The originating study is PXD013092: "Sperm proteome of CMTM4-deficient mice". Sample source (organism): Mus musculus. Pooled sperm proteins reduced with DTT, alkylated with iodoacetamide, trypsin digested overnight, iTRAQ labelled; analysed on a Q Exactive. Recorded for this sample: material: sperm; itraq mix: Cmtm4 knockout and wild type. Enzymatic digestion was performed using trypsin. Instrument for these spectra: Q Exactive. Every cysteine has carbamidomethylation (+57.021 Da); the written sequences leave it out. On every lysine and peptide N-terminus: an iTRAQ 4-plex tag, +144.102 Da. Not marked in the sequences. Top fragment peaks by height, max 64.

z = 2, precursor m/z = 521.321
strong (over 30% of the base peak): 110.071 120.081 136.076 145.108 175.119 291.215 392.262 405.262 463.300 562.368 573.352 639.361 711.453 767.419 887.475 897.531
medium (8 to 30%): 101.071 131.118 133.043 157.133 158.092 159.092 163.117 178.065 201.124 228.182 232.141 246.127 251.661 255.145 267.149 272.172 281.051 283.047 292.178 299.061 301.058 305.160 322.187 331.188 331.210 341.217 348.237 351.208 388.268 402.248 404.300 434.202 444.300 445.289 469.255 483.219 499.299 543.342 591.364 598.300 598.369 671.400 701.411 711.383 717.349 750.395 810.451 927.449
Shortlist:
- WLVQVPR (confident)
Mods: only the fixed ones; Theoretical neutral mass: 1040.6253 Da; Matched intensity: 23%; Protein match: AMP deaminase 2 (Ampd2, Q9DBT5); Order not fixed by the main ion series: none
Assigned peaks:
- y(1), 175.119
- y(6), 711.453
- intact tag, 145.108
- y(5), 598.369
- y(2)-NH3, 255.145
- b(1), 331.188
- y(2), 272.172
- y(1)-NH3, 158.092
- y(4), 499.299
- immonium Q, 101.071
- b(4), 671.400
- b(3), 543.342
- immonium W, 159.092